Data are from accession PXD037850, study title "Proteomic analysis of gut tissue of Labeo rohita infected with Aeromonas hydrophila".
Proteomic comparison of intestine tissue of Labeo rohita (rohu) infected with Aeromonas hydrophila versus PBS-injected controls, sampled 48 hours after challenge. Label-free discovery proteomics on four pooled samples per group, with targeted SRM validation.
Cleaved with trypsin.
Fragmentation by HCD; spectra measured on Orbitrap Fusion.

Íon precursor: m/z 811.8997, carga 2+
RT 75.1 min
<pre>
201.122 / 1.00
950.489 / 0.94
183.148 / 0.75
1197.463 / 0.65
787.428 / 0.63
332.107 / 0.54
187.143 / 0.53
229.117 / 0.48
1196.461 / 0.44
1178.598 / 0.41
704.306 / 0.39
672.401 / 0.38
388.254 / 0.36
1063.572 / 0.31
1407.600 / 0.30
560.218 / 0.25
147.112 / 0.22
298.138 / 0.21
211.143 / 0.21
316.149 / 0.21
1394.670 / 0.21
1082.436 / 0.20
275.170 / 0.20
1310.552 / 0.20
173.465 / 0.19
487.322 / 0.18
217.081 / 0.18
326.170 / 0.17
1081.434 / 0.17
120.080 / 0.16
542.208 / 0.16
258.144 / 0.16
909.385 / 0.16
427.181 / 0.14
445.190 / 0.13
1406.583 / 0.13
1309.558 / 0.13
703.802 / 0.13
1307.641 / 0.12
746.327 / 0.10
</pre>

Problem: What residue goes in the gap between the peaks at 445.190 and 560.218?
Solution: Here the gap is 115.028, a match for aspartate (D) with its residue mass of 115.027.

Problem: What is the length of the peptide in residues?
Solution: It contains 14 residues.

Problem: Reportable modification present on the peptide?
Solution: No, none to report.

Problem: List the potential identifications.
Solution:
- DLSEDLYDGQVLQK	secure, 99%

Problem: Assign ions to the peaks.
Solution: 147.112 = y1; 201.122 = a2; 217.081 = internal-SE; 229.117 = b2; 258.144 = y2-NH3; 275.170 = y2; 298.138 = b3-H2O; 316.149 = b3; 332.107 = internal-SED; 388.254 = y3; 427.181 = b4-H2O; 445.190 = b4; 487.322 = y4; 542.208 = b5-H2O; 560.218 = b5; 672.401 = y6; 787.428 = y7; 950.489 = y8; 1063.572 = y9; 1178.598 = y10; 1307.641 = y11; 1394.670 = y12

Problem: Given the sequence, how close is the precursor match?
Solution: By calculation the m/z is 811.8990, which means an error of +0.8 ppm.

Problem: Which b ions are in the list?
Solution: b2, b3, b4 and b5.